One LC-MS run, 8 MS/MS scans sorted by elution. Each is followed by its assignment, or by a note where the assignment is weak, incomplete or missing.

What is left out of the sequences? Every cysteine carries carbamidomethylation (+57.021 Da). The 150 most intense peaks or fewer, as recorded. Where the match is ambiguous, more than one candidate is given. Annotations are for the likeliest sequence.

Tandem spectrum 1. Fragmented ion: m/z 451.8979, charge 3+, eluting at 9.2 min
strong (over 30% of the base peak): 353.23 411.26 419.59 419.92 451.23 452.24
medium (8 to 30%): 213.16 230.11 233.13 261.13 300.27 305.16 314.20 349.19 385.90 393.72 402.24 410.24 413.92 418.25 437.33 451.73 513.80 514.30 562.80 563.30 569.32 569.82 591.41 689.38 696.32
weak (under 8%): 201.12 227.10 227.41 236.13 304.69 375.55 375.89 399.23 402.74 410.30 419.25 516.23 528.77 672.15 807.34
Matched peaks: 230.11: b2, 314.20: y2, 411.26: y3, 513.80: y9-H3PO4(2+), 514.30: y9-H3PO4(2+)+i, 516.23: int SVR[+6.0201]S[+79.9663], 562.80: y9(2+)
What it could be: {"TQSVR[+6.0201]S[+79.9663]PTPYK[+4.0251]": "25%", "TQSVR[+6.0201]SPT[+79.9663]PYK[+4.0251]": "5%", "TQS[+79.9663]VR[+6.0201]SPTPYK[+4.0251]": "5%"}
Localization is not certain.

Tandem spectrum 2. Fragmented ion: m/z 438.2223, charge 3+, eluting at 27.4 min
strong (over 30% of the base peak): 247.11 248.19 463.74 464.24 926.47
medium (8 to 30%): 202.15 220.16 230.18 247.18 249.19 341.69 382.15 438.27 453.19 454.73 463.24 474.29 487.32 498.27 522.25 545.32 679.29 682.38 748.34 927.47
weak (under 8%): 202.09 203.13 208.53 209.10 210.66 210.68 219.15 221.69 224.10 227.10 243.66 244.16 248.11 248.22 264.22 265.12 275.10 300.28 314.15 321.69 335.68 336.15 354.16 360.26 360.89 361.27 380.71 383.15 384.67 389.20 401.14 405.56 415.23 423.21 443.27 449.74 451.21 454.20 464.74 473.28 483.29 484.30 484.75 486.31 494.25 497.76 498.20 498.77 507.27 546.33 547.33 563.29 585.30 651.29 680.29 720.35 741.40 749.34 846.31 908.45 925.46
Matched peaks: 202.15: b2-H2O, 203.13: b2-NH3, 220.16: b2, 230.18: y2-H2O, 248.19: y2, 249.19: y2+i, 335.68: b6-H3PO4(2+), 341.69: y6(2+), 384.67: b6(2+), 405.56: precursor-H3PO4(3+), 415.23: y7(2+), 449.74: y8-H3PO4(2+), 474.29: y4, 498.27: y9-H3PO4(2+), 498.77: y9-H3PO4(2+)+i, 545.32: y5, 682.38: y6, 741.40: b7-H3PO4
What it could be: {"SK[+4.0251]PS[+79.9663]FHAPEPK[+4.0251]": "98%"}
Molecular formula: C56H78[2H]8N15O19P | Bond coverage: 6 of 10 | Residues the ladder does not order: S1-K2, P3-S4, P8-E9, P10-K11

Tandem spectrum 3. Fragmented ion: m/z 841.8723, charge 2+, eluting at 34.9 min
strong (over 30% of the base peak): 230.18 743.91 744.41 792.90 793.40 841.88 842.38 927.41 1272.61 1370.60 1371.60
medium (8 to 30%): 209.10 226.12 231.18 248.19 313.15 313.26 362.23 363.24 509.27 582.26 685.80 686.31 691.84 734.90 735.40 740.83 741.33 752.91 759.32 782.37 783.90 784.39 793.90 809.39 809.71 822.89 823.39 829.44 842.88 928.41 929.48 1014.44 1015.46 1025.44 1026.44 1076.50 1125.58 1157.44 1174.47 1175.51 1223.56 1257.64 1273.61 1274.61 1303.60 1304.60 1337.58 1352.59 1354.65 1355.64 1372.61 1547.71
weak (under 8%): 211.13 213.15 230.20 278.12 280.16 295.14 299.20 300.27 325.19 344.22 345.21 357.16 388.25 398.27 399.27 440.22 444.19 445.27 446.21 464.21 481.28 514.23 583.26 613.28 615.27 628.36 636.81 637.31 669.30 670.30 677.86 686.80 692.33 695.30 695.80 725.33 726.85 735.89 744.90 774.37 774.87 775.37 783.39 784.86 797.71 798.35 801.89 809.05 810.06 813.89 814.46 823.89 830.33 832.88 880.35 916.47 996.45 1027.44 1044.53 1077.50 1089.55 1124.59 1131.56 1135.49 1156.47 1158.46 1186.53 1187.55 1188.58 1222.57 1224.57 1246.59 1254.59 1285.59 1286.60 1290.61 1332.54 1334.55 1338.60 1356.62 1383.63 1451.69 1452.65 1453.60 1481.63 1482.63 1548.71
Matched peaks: 226.12: int PAG, 230.18: y2-H2O, 231.18: y2-H2O+i, 248.19: y2, 295.14: b3-H2O, 313.15: b3, 325.19: int QPV, 357.16: int PVC, 388.25: y4-H3PO4, 444.19: int PVCS, 464.21: y9(2+), 481.28: a5, 509.27: b5, 615.27: y5, 636.81: y13-H3PO4(2+), 637.31: y13-H3PO4(2+)+i, 669.30: b6, 670.30: b6+i, 685.80: y13(2+), 686.31: y13(2+)+i, 686.80: y13(2+)+2i, 740.83: y14-H2O(2+), 741.33: y14-H2O(2+)+i, 759.32: y7, 798.35: y15(2+), 829.44: y9-H3PO4, 832.88: precursor-H2O(2+), 916.47: y10-H3PO4, 927.41: y9, 928.41: y9+i, 996.45: y10-H2O, 1014.44: y10, 1076.50: y11-H3PO4, 1077.50: y11-H3PO4+i, 1156.47: y11-H2O, 1157.44: y11-NH3, 1174.47: y11, 1272.61: y13-H3PO4, 1273.61: y13-H3PO4+i, 1337.58: b14-H3PO4, 1352.59: y13-H2O, 1370.60: y13, 1371.60: y13+i, 1372.61: y13+2i, 1481.63: y14-NH3, 1482.63: y14-NH3+i
What it could be: {"SPQPVCSPAGSEGT[+79.9663]PK[+4.0251]": "95%", "SPQPVCSPAGS[+79.9663]EGTPK[+4.0251]": "5%"}
Localization is not certain.
Molecular formula: C66H104[2H]4N19O28PS | Bond coverage: 8 of 15 | Residues the ladder does not order: P2-Q3, P4-V5, P8-A9, G10-S11, E12-T14, P15-K16

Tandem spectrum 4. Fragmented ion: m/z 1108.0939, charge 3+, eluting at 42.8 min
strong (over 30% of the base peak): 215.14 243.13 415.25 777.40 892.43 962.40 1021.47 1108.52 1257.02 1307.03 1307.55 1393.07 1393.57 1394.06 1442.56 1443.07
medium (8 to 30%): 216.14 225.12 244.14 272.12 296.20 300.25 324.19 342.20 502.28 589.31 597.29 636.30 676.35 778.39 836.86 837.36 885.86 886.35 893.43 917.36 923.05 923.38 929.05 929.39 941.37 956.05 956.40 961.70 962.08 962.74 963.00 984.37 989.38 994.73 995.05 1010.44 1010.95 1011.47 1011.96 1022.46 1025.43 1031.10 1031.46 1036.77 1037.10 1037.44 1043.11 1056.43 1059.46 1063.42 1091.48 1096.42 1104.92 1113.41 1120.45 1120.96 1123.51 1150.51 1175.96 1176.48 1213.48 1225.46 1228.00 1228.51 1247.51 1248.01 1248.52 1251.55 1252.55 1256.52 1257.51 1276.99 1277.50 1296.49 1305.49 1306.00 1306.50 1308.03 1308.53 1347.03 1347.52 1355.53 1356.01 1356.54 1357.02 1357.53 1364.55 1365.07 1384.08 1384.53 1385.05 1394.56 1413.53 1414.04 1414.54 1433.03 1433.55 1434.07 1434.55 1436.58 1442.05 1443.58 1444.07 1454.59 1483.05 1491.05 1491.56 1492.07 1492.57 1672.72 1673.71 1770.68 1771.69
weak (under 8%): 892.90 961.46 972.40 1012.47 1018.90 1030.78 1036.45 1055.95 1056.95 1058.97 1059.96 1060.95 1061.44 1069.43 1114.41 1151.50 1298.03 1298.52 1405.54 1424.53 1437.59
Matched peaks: 215.14: a2, 216.14: a2+i, 225.12: b2-H2O, 243.13: b2, 244.14: b2+i, 272.12: int VGD, 324.19: b3-H2O, 342.20: b3, 415.25: y3, 502.28: y4, 589.31: y5, 597.29: b6-H2O, 676.35: y6, 777.40: y7, 778.39: y7+i, 885.86: y16-H3PO4(2+), 892.43: y8, 893.43: y8+i, 1018.90: y18-H3PO4(2+), 1021.47: y9, 1022.46: y9+i, 1104.92: y20-H3PO4(2+), 1150.51: y10, 1151.50: y10+i, 1251.55: y11, 1252.55: y11+i, 1276.99: y23-H3PO4(2+), 1277.50: y23-H3PO4(2+)+i, 1305.49: y24-H3PO4(2+), 1306.00: y24-H3PO4(2+)+i, 1306.50: y24-H3PO4(2+)+2i, 1356.01: y25-H3PO4(2+), 1405.54: b27-H3PO4(2+), 1413.53: y26-H3PO4(2+), 1414.04: y26-H3PO4(2+)+i, 1414.54: y26-H3PO4(2+)+2i, 1436.58: b14-H2O, 1437.59: b14-H2O+i, 1442.05: y27-H3PO4(2+), 1442.56: y27-H3PO4(2+)+i, 1443.07: y27-H3PO4(2+)+2i, 1443.58: y27-H3PO4(2+)+3i, 1454.59: b14, 1491.05: y27(2+), 1491.56: y27(2+)+i, 1492.07: y27(2+)+2i, 1492.57: y27(2+)+3i, 1770.68: y16-H3PO4, 1771.69: y16-H3PO4+i
What it could be: {"ELVGDTGSQEGDHEPS[+79.9663]GS[+79.9663]ETEEDTSSSPHR[+6.0201]": "95%"}
Molecular formula: C118[13C]6H192N38O65P2 | Bond coverage: 12 of 29 | Residues the ladder does not order: E1-L2, G4-E14, P15-E19, P28-R30

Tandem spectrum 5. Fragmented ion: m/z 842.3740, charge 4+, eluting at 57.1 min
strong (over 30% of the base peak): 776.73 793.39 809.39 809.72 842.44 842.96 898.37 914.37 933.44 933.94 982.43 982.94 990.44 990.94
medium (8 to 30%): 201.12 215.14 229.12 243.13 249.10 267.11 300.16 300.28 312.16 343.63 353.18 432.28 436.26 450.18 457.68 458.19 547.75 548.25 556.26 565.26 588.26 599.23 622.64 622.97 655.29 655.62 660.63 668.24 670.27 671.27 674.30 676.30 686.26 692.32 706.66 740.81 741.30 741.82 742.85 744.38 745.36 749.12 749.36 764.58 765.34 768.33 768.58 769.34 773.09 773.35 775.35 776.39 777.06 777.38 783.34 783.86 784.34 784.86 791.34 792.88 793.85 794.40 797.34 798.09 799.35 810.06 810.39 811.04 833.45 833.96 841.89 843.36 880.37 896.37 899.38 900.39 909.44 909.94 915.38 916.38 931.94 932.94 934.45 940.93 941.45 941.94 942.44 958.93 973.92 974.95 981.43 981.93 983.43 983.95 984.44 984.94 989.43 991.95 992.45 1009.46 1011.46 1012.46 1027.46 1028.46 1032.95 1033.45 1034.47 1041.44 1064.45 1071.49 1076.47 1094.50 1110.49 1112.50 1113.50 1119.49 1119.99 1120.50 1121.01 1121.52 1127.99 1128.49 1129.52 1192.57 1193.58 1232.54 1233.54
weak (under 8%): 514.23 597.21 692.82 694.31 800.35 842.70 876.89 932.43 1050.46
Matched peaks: 249.10: b2-H2O, 267.11: b2, 300.16: int AID, 343.63: b6(2+), 450.18: b4-H2O, 457.68: b8(2+), 458.19: b8(2+)+i, 514.23: b9(2+), 597.21: b5-H2O, 655.29: y18(3+), 655.62: y18(3+)+i, 668.24: b6-H2O, 686.26: b6, 741.82: b14-H2O(2+), 775.35: y14-H2O(2+), 784.34: y14(2+), 799.35: b7, 800.35: b7+i, 876.89: y16(2+), 896.37: b8-H2O, 914.37: b8, 915.38: b8+i, 916.38: b8+2i, 933.44: y18-H3PO4(2+), 933.94: y18-H3PO4(2+)+i, 934.45: y18-H3PO4(2+)+2i, 982.43: y18(2+), 982.94: y18(2+)+i, 983.43: y18(2+)+2i, 1027.46: b9, 1028.46: b9+i, 1032.95: y19(2+), 1033.45: y19(2+)+i, 1076.47: y20(2+), 1110.49: b10-H2O, 1119.99: y21(2+), 1120.50: y21(2+)+i, 1192.57: y11, 1193.58: y11+i
What it could be: {"EHSNM[+15.9949]AIDLTSSTPNGQHAS[+79.9663]PSHMTSTNSVK[+4.0251]": "70%", "EHSNM[+15.9949]AIDLTSSTPNGQHASPS[+79.9663]HMTSTNSVK[+4.0251]": "5%"}
Localization is not certain.

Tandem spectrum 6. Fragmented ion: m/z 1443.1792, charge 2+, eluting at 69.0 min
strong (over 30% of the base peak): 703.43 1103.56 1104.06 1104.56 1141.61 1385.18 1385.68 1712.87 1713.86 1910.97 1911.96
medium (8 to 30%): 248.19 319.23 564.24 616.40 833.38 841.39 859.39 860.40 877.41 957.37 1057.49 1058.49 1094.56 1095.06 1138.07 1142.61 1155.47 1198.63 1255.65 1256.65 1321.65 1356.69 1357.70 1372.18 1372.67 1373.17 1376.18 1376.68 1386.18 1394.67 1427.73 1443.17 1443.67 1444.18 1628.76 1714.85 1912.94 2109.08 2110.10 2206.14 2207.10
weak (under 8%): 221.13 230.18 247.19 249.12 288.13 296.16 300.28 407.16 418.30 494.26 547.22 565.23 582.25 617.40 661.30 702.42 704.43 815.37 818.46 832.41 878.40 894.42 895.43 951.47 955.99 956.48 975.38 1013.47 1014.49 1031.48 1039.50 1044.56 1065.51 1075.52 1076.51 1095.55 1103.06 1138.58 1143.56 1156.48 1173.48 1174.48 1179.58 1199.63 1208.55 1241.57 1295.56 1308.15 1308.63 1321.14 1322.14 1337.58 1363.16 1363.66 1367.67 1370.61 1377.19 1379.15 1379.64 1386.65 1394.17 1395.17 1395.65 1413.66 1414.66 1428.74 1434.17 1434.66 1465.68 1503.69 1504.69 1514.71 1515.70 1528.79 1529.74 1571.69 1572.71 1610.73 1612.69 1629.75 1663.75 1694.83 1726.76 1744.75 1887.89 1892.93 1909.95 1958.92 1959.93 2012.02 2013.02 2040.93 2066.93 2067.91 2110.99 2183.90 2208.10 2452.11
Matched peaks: 230.18: y2-H2O, 248.19: y2, 296.16: int PPT, 319.23: y3, 418.30: y4, 494.26: int PPTPT, 582.25: b7-H3PO4, 616.40: y6, 617.40: y6+i, 703.43: y7, 704.43: y7+i, 818.46: y8, 877.41: b10-H3PO4, 878.40: b10-H3PO4+i, 955.99: y20(2+), 956.48: y20(2+)+i, 957.37: b10-H2O, 975.38: b10, 1044.56: y10, 1075.52: b12-H3PO4, 1094.56: y23-H2O(2+), 1095.06: y23-H2O(2+)+i, 1095.55: y23-H2O(2+)+2i, 1103.56: y23(2+), 1104.06: y23(2+)+i, 1104.56: y23(2+)+2i, 1138.07: y24-H3PO4(2+), 1138.58: y24-H3PO4(2+)+i, 1141.61: y11, 1142.61: y11+i, 1155.47: b12-H2O, 1156.48: b12-H2O+i, 1173.48: b12, 1174.48: b12+i, 1198.63: y12, 1199.63: y12+i, 1255.65: y13, 1256.65: y13+i, 1356.69: y14, 1357.70: y14+i, 1379.15: y28(2+), 1394.17: precursor-H3PO4(2+), 1394.67: precursor-H3PO4(2+)+i, 1395.17: precursor-H3PO4(2+)+2i, 1427.73: y15, 1428.74: y15+i, 1434.17: precursor-H2O(2+), 1434.66: precursor-H2O(2+)+i, 1443.17: precursor(2+), 1443.67: precursor(2+)+i, 1444.18: precursor(2+)+2i, 1528.79: y16, 1612.69: b17-H2O, 1694.83: y18-H2O, 1712.87: y18, 1713.86: y18+i, 1714.85: y18+2i, 1744.75: b19, 1892.93: y20-H2O, 1910.97: y20, 2012.02: y21, 2013.02: y21+i, 2067.91: b22, 2109.08: y22, 2110.10: y22+i, 2206.14: y23
What it could be: {"AGPEGTS[+79.9663]PPTPTPSTATGGPPEDSPTVAPK[+4.0251]": "95%"}
Molecular formula: C120H186[2H]4N31O49P | Bond coverage: 19 of 29 | Residues the ladder does not order: A1-G2, P3-S7, P11-T12, P13-S14, P21-E22, P25-T26, P29-K30

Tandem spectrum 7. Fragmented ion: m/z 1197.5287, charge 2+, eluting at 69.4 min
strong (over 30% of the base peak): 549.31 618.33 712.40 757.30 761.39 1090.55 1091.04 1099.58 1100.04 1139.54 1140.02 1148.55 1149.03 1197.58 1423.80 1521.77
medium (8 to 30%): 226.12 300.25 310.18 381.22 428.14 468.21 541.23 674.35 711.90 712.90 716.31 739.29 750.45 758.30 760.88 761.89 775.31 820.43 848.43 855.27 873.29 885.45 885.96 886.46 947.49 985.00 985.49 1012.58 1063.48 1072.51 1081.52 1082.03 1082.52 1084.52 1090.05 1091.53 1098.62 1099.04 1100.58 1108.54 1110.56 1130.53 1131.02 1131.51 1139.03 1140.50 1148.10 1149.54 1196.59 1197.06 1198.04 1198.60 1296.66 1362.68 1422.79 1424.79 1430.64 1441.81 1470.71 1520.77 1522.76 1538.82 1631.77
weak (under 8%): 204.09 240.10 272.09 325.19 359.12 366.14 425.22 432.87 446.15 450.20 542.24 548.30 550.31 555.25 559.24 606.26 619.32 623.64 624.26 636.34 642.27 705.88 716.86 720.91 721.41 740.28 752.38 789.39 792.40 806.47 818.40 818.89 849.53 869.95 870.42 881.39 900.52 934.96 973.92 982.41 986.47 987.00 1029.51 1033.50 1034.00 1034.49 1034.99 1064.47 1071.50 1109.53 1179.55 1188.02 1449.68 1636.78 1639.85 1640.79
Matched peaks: 226.12: int PQ, 272.09: b3-H2O, 310.18: y2, 325.19: int PQV, 359.12: b4-H3PO4, 381.22: y3, 446.15: b5-H3PO4, 549.31: y5, 550.31: y5+i, 559.24: b6-H3PO4, 618.33: y6-H3PO4, 674.35: int PQVSYV, 712.40: y13-H3PO4(2+), 712.90: y13-H3PO4(2+)+i, 716.31: y6, 750.45: y7-H3PO4, 752.38: y13-H2O(2+), 761.39: y13(2+), 761.89: y13(2+)+i, 775.31: b8-H3PO4, 818.89: y14(2+), 820.43: y15-H3PO4(2+), 848.43: y7, 849.53: y8-H3PO4, 855.27: b8-H2O, 873.29: b8, 947.49: y8, 1012.58: y9-H3PO4, 1110.56: y9, 1131.51: y20-NH3(2+), 1140.02: y20(2+), 1148.55: precursor-H3PO4(2+), 1296.66: y11, 1423.80: y13-H3PO4, 1424.79: y13-H3PO4+i, 1521.77: y13, 1522.76: y13+i, 1538.82: y14-H3PO4, 1636.78: y14, 1639.85: y15-H3PO4
What it could be: {"DSSS[+79.9663]SLTDPQVSYVK[+4.0251]S[+79.9663]PAAER[+6.0201]": "35%", "DSSSS[+79.9663]LTDPQVSYVK[+4.0251]S[+79.9663]PAAER[+6.0201]": "25%", "DS[+79.9663]SSSLTDPQVSYVK[+4.0251]S[+79.9663]PAAER[+6.0201]": "20%", "DSS[+79.9663]SSLTDPQVSYVK[+4.0251]S[+79.9663]PAAER[+6.0201]": "15%"}
Localization is not certain.

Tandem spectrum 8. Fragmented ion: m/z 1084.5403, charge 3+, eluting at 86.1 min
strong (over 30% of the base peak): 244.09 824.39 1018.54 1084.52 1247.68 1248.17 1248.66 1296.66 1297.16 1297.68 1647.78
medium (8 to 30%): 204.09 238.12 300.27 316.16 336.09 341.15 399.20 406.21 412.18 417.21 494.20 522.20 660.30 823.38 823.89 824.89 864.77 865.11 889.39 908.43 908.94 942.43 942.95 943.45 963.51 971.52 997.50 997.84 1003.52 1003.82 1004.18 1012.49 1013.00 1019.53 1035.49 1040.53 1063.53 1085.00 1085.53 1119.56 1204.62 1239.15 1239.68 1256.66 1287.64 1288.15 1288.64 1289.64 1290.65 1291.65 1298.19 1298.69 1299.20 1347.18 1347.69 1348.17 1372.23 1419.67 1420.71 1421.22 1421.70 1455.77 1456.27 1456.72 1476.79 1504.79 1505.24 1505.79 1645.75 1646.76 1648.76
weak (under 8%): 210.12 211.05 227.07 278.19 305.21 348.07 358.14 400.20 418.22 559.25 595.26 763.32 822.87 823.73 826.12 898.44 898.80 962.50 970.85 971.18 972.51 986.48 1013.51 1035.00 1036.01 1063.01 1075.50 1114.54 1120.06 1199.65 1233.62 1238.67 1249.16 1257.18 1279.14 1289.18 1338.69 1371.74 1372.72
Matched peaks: 227.07: b2-NH3, 244.09: b2, 278.19: y2, 316.16: int PAF, 341.15: b3, 412.18: b4, 417.21: int PAFT, 418.22: int PAFT+i, 559.25: b5, 660.30: b6, 963.51: y19-H3PO4(2+), 1012.49: y19(2+), 1013.00: y19(2+)+i, 1013.51: y19(2+)+2i, 1018.54: y10, 1019.53: y10+i, 1063.01: y20(2+), 1119.56: y21(2+), 1120.06: y21(2+)+i, 1204.62: y23(2+), 1247.68: y25-H3PO4(2+), 1248.17: y25-H3PO4(2+)+i, 1287.64: y25-H2O(2+), 1288.15: y25-H2O(2+)+i, 1288.64: y25-H2O(2+)+2i, 1296.66: y25(2+), 1297.16: y25(2+)+i, 1338.69: y26-NH3(2+), 1347.18: y26(2+), 1347.69: y26(2+)+i, 1371.74: y27-H3PO4(2+), 1372.23: y27-H3PO4(2+)+i, 1420.71: y27(2+), 1421.22: y27(2+)+i, 1455.77: y29-H3PO4(2+), 1456.27: y29-H3PO4(2+)+i
What it could be: {"DQPAFTPSGILTPHALGSR[+6.0201]NS[+79.9663]PGSQVASNPR[+6.0201]": "75%", "DQPAFTPSGILTPHALGS[+79.9663]R[+6.0201]NSPGSQVASNPR[+6.0201]": "15%"}
Localization is not certain.

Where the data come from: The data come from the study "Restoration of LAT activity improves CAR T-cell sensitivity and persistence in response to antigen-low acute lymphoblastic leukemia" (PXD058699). The specimen is from Homo sapiens. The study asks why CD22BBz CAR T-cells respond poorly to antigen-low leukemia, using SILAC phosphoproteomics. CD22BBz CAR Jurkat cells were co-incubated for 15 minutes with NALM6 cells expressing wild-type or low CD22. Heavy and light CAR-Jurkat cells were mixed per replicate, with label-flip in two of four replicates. The sample: strain: Jurkat (CD22BBz CAR clone) co-incubated with NALM6; material: cells; time: 15 min co-incubation; extract: phosphopeptides (TiO2 and Fe-NTA enrichment); fraction: high pH fraction 5. The proteins were cleaved with trypsin. Fragmentation by HCD; spectra measured on Q Exactive HF-X.